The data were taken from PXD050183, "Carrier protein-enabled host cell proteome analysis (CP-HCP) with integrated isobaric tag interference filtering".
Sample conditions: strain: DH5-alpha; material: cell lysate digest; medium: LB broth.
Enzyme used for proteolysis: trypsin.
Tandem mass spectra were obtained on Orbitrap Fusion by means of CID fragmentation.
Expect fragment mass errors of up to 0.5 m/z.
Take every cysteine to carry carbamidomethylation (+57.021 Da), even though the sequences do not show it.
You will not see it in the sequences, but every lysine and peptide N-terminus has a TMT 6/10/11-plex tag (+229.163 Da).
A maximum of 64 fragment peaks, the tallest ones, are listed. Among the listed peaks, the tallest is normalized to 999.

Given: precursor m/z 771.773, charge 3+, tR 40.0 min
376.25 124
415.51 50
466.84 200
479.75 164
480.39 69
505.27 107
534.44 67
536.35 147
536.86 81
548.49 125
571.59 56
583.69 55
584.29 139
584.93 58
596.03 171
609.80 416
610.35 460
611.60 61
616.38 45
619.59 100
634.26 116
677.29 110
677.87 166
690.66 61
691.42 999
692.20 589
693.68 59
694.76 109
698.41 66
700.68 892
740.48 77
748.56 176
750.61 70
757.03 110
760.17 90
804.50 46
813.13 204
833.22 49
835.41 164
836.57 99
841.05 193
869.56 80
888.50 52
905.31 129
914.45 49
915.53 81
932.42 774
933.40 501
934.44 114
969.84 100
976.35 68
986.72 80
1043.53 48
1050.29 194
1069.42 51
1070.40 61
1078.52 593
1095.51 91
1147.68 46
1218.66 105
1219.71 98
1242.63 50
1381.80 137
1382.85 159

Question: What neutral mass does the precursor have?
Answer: Subtract 1.00728 from the m/z and multiply the result by 3: 2312.297 Da.

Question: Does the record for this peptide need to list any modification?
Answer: No, none to report.

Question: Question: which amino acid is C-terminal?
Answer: Lysine (K).

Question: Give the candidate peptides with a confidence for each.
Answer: IKEELFYPSNEEK
Chance of being right: 0.99

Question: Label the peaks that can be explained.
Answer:
| m/z | ion |
|---|---|
| 376.25 | y1 |
| 466.84 | y6^2 |
| 479.75 | b4^2 |
| 505.27 | y2 |
| 536.35 | b5^2 |
| 548.49 | y7^2 |
| 610.35 | b6^2 |
| 616.38 | y3-H2O |
| 634.26 | y3 |
| 691.42 | b7^2 |
| 700.68 | b2 |
| 835.41 | y5 |
| 836.57 | y5 13C |
| 905.31 | b11^2 |
| 914.45 | y6-H2O |
| 932.42 | y6 |
| 933.40 | y6 13C |
| 969.84 | b12^2 |
| 1078.52 | y7-NH3 |
| 1095.51 | y7 |
| 1218.66 | b6 |
| 1219.71 | b6 13C |
| 1242.63 | y8 |
| 1381.80 | b7 |

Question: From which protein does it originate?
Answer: ATP-dependent RNA helicase RhlB (rhlB, Q8XAT4), residues 231 to 243.

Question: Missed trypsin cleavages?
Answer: The peptide has 1, after K2.